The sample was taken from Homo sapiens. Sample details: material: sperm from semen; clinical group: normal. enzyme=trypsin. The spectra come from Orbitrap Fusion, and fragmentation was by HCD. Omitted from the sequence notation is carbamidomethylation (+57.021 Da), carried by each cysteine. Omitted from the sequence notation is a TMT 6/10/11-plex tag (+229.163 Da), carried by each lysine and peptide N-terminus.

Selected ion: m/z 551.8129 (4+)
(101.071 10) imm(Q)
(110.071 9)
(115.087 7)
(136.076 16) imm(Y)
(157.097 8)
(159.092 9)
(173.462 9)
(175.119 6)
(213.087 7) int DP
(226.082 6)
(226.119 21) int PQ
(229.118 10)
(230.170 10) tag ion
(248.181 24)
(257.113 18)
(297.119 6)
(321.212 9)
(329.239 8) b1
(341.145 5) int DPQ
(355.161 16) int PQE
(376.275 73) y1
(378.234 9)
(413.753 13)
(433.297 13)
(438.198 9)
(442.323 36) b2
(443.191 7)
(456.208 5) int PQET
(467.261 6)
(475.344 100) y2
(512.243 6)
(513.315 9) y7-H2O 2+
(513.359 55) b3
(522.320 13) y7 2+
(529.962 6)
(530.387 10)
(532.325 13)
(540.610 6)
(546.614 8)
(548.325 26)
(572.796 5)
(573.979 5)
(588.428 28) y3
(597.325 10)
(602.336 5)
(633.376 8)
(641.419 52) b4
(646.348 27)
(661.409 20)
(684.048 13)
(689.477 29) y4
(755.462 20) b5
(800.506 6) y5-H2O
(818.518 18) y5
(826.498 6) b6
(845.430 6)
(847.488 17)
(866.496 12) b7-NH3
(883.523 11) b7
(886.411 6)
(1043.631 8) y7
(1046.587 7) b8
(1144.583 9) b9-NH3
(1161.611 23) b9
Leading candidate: VLAQNAGYDPQETLVK, confident
Mods: only the fixed ones
Molecular formula: C93[13C]8H164N22[15N]2O30
Calculated mass: 2203.2254 Da
Matched intensity: 62%
Bonds covered: 14 of 15
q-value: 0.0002
Protein: T-complex protein 1 subunit zeta-2 (CCT6B, Q92526)
Position in protein: 450-465
Organism: Homo sapiens
Observed mass: 2203.222 Da